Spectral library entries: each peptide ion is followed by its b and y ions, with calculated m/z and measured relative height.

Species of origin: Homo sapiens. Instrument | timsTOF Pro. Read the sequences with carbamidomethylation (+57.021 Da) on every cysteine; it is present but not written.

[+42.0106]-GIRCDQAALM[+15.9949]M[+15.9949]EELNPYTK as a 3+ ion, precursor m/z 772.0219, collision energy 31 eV
- 514.253=41.8 "b9^2"
- 529.255=19.7 "b4"
- 587.771=55.0 "b10^2"
- 644.282=100.0 "b5"
- 772.341=22.9 "b6"
- 835.892=39.8 "y14^2"
- 893.405=16.9 "y15^2"
- 1051.471=43.8 "y17^2"
- 1084.476=22.1 "b18^2"
- 1108.013=49.0 "y18^2"

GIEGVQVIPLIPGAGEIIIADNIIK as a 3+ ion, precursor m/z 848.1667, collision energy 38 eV
- 450.282=100.0 "y8^2"
- 456.245=42.1 "b5"
- 487.324=55.3 "y4"
- 602.351=46.5 "y5"
- 673.388=33.3 "y6"
- 683.372=24.5 "b7"
- 712.411=55.3 "y14^2"
- 786.472=86.8 "y7"
- 796.456=38.4 "b8"
- 874.022=29.6 "y17^2"
- 893.509=35.8 "b9"
- 899.556=49.7 "y8"
- 1006.593=36.5 "b10"
- 1012.640=66.0 "y9"
- 1119.677=11.3 "b11"
- 1198.704=40.9 "y11"
- 1269.741=26.4 "y12"

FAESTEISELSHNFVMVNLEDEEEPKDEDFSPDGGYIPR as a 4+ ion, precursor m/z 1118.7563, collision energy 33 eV
- 435.187=37.6 "b4"
- 437.725=5.3 "y8^2"
- 481.241=93.5 "y9^2"
- 605.341=48.8 "y5"
- 662.362=30.0 "y6"
- 665.278=41.8 "b6"
- 796.865=58.8 "b14^2"
- 846.399=72.4 "b15^2"
- 846.897=58.8 "y15^2"
- 874.442=77.6 "y8"
- 911.418=100.0 "y16^2"
- 911.919=70.0 "b16^2"
- 961.454=43.5 "b17^2"
- 961.474=24.7 "y9"
- 994.436=30.6 "b9"
- 1075.017=68.8 "b19^2"
- 1162.495=47.7 "y20^2"
- 1391.113=29.4 "y24^2"

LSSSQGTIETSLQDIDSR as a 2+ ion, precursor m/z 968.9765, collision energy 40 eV
- 375.187=90.5 "b4"
- 377.178=47.5 "y3"
- 490.262=79.7 "y4"
- 503.246=84.2 "b5"
- 560.267=55.7 "b6"
- 605.289=100.0 "y5"
- 661.315=62.0 "b7"
- 733.348=50.0 "y6"
- 774.399=94.9 "b8"
- 846.432=72.8 "y7"
- 933.464=48.7 "y8"
- 1034.511=43.0 "y9"
- 1091.521=39.2 "b11"
- 1163.554=29.1 "y10"
- 1276.638=17.1 "y11"
- 1332.664=81.6 "b13"

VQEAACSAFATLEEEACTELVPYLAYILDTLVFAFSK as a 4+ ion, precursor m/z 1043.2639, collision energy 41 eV
- 228.134=46.5 "b2"
- 381.213=33.1 "y3"
- 428.214=63.7 "b4"
- 452.250=40.1 "y4"
- 499.251=42.7 "b5"
- 599.319=37.6 "y5"
- 659.282=67.5 "b6"
- 698.387=48.4 "y6"
- 708.892=75.2 "y12^2"
- 746.314=100.0 "b7"
- 811.471=8.3 "y7"
- 817.351=61.1 "b8"
- 912.519=28.6 "y8"
- 931.011=80.9 "y16^2"
- 964.419=54.1 "b9"
- 1027.546=45.2 "y9"
- 1035.456=50.3 "b10"
- 1140.630=63.7 "y10"

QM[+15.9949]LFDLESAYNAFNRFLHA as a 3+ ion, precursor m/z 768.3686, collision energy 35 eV
- 276.101=28.1 "b2"
- 340.198=82.2 "y3"
- 389.185=71.3 "b3"
- 487.266=45.4 "y4"
- 626.815=65.4 "y10^2"
- 643.367=17.8 "y5"
- 651.281=44.3 "b5"
- 662.333=100.0 "y11^2"
- 705.849=35.7 "y12^2"
- 757.410=37.8 "y6"
- 764.365=17.3 "b6"
- 770.371=88.1 "y13^2"
- 826.913=45.4 "y14^2"
- 884.426=70.3 "y15^2"
- 893.407=37.8 "b7"
- 904.479=36.2 "y7"
- 957.960=69.2 "y16^2"
- 1014.502=37.3 "y17^2"
- 1038.996=63.8 "b17^2"
- 1051.476=68.7 "b9"
- 1089.559=39.5 "y9"
- 1252.622=29.7 "y10"

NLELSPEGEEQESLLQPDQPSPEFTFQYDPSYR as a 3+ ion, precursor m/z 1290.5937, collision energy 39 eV
- 470.261=83.7 "b4"
- 637.294=97.6 "y5"
- 867.394=71.5 "y14^2"
- 1037.463=100.0 "y17^2"
- 1101.492=52.1 "y18^2"
- 1226.554=67.5 "b11"
- 1555.712=30.9 "b14"

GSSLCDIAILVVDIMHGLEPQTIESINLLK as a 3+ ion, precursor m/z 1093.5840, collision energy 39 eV
- 232.093=37.7 "b3"
- 345.177=68.8 "b4"
- 373.281=67.8 "y3"
- 487.324=22.1 "y4"
- 505.208=100.0 "b5"
- 600.408=9.1 "y5"
- 620.234=58.7 "b6"
- 628.366=97.5 "y11^2"
- 687.440=3.6 "y6"
- 692.888=28.6 "y12^2"
- 733.319=49.6 "b7"
- 804.356=54.3 "b8"
- 816.483=48.2 "y7"
- 846.470=23.5 "y15^2"
- 862.939=95.3 "b16^2"
- 891.450=29.3 "b17^2"
- 911.990=21.4 "y16^2"
- 917.440=30.4 "b9"
- 929.567=13.8 "y8"
- 947.992=23.5 "b18^2"
- 968.532=58.0 "y17^2"
- 1012.513=65.9 "b19^2"
- 1026.046=22.1 "y18^2"
- 1030.524=17.0 "b10"
- 1030.614=12.7 "y9"
- 1075.580=21.7 "y19^2"
- 1125.069=20.3 "b21^2"
- 1125.114=26.1 "y20^2"
- 1129.592=3.3 "b11"
- 1175.593=25.4 "b22^2"
- 1181.656=28.6 "y21^2"
- 1228.661=30.1 "b12"
- 1238.198=33.3 "y22^2"
- 1255.726=23.9 "y11"
- 1273.717=34.1 "y23^2"
- 1330.259=35.2 "y24^2"
- 1384.768=21.0 "y12"
- 1387.772=29.3 "y25^2"
- 1467.788=30.4 "y26^2"
- 1497.852=15.6 "y13"

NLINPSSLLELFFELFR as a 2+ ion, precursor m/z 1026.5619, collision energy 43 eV
- 341.218=82.6 "b3"
- 455.261=81.6 "b4"
- 564.314=100.0 "y4"
- 711.382=53.2 "y5"
- 839.462=72.5 "b8"
- 858.451=40.4 "y6"
- 971.535=70.7 "y7"
- 1081.589=67.9 "b10"
- 1213.662=94.5 "y9"

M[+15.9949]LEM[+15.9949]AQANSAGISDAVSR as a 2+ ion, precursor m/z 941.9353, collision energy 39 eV
- 390.169=100.0 "b3"
- 537.205=13.8 "b4"
- 736.300=86.2 "b6"
- 804.421=57.5 "y8"
- 1275.629=31.0 "y13"
- 1493.701=79.3 "y15"